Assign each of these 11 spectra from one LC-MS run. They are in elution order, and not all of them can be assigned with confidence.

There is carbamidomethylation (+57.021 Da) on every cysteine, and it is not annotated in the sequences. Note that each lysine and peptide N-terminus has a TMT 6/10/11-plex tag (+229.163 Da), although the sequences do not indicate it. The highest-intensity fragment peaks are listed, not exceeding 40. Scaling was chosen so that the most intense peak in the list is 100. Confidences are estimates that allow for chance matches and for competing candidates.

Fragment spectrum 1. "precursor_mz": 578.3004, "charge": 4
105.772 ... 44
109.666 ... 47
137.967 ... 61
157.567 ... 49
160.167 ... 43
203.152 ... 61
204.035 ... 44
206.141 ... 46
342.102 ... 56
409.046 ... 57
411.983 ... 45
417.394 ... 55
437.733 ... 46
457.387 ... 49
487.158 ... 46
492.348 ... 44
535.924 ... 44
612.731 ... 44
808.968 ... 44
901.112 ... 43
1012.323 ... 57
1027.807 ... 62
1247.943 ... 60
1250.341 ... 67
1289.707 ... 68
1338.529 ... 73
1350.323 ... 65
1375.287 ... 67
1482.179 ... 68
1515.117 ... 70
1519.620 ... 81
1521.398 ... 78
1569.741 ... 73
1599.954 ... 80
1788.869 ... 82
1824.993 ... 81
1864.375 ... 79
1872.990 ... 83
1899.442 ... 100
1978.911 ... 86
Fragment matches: no ion series assigned
Best hit: none found

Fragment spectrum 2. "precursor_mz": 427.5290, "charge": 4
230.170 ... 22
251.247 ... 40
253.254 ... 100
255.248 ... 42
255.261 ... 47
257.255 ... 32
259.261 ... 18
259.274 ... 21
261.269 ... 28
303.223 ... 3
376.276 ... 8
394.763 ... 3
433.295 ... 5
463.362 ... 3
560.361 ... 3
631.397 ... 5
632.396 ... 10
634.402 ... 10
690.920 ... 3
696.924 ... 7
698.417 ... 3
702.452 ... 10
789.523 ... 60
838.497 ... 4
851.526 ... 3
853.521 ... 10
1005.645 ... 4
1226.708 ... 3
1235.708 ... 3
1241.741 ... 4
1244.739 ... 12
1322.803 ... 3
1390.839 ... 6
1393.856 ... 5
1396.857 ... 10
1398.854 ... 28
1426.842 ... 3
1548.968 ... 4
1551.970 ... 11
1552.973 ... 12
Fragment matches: 376.276 = y1, 433.295 = y2, 1005.645 = y5, 702.452 = b2, 230.170 = tag ion
Best hit: KDSQKGK - low, 60%; another sequence or form - low, 40%

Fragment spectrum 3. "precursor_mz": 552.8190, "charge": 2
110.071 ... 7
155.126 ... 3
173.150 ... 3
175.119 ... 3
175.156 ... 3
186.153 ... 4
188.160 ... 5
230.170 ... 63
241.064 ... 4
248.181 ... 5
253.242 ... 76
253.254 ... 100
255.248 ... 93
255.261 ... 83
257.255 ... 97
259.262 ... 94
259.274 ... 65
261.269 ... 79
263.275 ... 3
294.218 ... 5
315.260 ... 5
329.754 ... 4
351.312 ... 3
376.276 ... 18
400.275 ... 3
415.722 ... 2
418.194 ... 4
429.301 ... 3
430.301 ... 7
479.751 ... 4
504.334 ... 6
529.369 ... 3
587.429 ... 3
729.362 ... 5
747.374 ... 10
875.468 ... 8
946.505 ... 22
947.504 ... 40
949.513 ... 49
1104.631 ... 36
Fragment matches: no ion series assigned
Best hit: no reliable match

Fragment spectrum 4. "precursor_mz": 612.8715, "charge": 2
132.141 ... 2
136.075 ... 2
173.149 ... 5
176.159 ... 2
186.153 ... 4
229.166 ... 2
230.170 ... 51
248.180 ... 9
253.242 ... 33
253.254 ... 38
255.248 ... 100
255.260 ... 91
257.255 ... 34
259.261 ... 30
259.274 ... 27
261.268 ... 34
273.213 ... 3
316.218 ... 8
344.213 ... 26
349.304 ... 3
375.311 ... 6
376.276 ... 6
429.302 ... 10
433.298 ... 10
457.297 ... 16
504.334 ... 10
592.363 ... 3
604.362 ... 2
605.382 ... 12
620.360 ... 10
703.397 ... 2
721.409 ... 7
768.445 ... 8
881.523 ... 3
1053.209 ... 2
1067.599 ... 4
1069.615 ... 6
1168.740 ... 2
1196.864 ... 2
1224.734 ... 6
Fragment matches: 376.276 = y1, 433.298 = y2, 768.445 = y5, 881.523 = y6, 344.213 = b2, 457.297 = b3, 604.362 = b4, 316.218 = a2, 429.302 = a3, 1224.734 = prec, 230.170 = tag ion
Best hit: GGLFSTGK - moderate, 70%; another sequence or form - very low, 30%

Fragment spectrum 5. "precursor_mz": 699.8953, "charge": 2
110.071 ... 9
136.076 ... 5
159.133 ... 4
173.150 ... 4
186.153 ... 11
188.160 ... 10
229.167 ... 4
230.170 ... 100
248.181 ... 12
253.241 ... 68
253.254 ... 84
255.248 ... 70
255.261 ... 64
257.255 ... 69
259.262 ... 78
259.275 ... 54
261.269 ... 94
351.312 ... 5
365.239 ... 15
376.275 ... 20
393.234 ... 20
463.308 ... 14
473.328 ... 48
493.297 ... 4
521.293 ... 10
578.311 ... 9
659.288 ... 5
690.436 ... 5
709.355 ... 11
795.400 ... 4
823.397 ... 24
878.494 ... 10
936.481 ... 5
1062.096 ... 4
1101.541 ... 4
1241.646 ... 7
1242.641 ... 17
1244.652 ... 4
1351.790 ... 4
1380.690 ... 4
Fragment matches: 376.275 = y1, 463.308 = y2, 690.436 = y4, 878.494 = y6, 393.234 = b1, 521.293 = b2, 578.311 = b3, 709.355 = b4, 823.397 = b5, 936.481 = b6, 365.239 = a1, 493.297 = a2, 795.400 = a5, 136.076 = imm. Y, 230.170 = tag ion
Best hit: YQGMNLSK - very high, 99%

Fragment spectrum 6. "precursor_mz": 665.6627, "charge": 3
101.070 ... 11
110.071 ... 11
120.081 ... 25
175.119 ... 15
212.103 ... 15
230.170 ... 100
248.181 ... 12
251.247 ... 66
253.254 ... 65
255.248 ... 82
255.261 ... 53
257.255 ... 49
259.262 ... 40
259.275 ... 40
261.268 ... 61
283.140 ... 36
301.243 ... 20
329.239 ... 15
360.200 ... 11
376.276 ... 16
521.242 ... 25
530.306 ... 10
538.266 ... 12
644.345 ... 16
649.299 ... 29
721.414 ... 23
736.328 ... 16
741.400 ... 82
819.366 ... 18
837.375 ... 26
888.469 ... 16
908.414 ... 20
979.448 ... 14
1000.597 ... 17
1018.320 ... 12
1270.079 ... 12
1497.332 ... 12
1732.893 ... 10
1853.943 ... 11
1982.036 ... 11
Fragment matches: 175.119 = y1, 360.200 = y3, 530.306 = y5, 644.345 = y6, 741.400 = y7, 888.469 = y8, 521.242 = b2, 649.299 = b3, 736.328 = b4, 837.375 = b5, 908.414 = b6, 979.448 = b7, 819.366 = b5-H2O, 283.140 = internal PNA, 101.070 = imm. Q, 120.081 = imm. F, 230.170 = tag ion
Best hit: MCQSTAAQFPNAVQGR - very high, 99%

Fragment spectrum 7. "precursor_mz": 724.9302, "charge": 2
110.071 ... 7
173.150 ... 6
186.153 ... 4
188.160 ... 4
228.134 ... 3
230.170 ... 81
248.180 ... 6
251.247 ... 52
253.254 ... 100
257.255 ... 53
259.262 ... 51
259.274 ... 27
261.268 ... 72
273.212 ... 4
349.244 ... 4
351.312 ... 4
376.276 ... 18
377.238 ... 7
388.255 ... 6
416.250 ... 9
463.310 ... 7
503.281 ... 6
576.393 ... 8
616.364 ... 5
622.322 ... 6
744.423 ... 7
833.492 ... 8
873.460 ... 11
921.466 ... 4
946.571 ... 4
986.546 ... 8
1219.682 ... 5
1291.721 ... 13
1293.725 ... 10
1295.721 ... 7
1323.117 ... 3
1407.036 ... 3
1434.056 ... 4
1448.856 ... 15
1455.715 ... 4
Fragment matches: 376.276 = y1, 463.310 = y2, 576.393 = y3, 833.492 = y5, 946.571 = y6, 416.250 = b1, 503.281 = b2, 616.364 = b3, 744.423 = b4, 873.460 = b5, 986.546 = b6, 388.255 = a1, 1448.856 = prec, 230.170 = tag ion
Best hit: WSLQELSK - high, 90%

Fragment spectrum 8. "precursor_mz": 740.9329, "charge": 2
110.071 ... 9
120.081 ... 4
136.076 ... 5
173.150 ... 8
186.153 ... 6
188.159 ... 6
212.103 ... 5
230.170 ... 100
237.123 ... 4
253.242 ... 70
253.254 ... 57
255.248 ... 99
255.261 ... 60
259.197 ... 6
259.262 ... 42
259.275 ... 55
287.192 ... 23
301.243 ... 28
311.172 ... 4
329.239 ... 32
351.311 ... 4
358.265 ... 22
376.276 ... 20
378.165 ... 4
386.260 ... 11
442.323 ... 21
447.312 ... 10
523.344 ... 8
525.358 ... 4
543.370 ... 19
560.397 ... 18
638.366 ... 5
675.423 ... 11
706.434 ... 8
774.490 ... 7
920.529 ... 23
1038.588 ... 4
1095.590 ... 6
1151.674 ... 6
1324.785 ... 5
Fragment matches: 376.276 = y1, 523.344 = y2, 638.366 = y3, 287.192 = b1, 386.260 = b2, 259.197 = a1, 358.265 = a2, 120.081 = imm. F, 230.170 = tag ion
Best hit: GVPGGVFDFK - high, 90%

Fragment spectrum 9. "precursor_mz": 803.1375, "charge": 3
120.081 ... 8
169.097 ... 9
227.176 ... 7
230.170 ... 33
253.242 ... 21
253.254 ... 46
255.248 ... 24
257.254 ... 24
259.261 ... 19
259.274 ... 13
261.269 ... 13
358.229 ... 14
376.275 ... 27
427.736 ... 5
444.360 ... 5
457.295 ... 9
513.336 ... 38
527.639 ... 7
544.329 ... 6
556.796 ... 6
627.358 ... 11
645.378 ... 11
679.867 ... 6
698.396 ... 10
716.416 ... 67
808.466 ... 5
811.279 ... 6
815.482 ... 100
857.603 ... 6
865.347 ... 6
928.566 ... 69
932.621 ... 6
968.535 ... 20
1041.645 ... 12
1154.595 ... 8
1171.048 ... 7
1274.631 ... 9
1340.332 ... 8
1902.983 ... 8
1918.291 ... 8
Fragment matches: 376.275 = y1, 513.336 = y2, 968.535 = y7, 1154.595 = y9, 358.229 = b1, 457.295 = b2, 544.329 = b3, 645.378 = b4, 716.416 = b5, 815.482 = b6, 928.566 = b7, 1041.645 = b8, 427.736 = y6-NH3++, 627.358 = b4-H2O, 698.396 = b5-H2O, 169.097 = internal PA, 227.176 = internal LL, 230.170 = tag ion
Best hit: QVSTAVLLIVGEPATADHK - very high, 99%

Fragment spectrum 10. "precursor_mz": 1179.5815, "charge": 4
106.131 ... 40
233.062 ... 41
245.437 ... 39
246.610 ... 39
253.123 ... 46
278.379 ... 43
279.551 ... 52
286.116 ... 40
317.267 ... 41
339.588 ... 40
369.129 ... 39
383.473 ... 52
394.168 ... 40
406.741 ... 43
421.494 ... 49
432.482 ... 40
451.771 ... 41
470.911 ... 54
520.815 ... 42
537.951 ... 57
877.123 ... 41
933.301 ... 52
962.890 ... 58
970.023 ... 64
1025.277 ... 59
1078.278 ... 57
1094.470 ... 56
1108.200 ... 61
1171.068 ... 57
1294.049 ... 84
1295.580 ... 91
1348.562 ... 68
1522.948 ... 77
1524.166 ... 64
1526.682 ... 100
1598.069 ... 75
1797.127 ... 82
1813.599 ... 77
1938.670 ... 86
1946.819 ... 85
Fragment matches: no ion series assigned
Best hit: LDYYSEHGTWRITSTTFDDIVDEVTGLSLIDM(+15.99)SVSM(+15.99)K - low, 60%; TATASDDSMNELINLIESGTPEFRHEFPPQLREYFQFR - very low, 15%; another sequence or form - very low, 25%

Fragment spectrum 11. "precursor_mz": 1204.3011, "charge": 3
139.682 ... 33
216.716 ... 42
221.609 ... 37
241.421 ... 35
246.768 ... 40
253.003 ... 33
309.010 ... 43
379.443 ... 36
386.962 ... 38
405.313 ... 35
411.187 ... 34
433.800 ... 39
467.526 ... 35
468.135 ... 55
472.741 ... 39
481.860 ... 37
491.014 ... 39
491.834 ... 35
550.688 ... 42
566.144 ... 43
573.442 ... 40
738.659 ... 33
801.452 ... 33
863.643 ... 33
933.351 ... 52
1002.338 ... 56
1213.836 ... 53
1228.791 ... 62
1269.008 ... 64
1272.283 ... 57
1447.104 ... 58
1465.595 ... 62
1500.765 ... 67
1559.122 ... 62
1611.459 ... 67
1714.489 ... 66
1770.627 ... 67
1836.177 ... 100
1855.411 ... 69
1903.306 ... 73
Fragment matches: no ion series assigned
Best hit: not identified

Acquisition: This one is from Mytilus galloprovincialis. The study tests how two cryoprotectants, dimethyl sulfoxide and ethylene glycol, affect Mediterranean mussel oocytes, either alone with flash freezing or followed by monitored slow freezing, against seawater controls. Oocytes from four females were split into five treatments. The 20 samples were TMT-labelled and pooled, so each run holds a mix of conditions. Protein extraction, acetone precipitation, TCEP reduction, iodoacetamide alkylation, trypsin digestion, TMT10plex labelling, multiplexing and pre-fractionation into 8 fractions; LC-ESI-MS/MS on an LTQ Orbitrap Elite. Enzyme used for proteolysis: trypsin. Instrument for these spectra: LTQ Orbitrap Elite.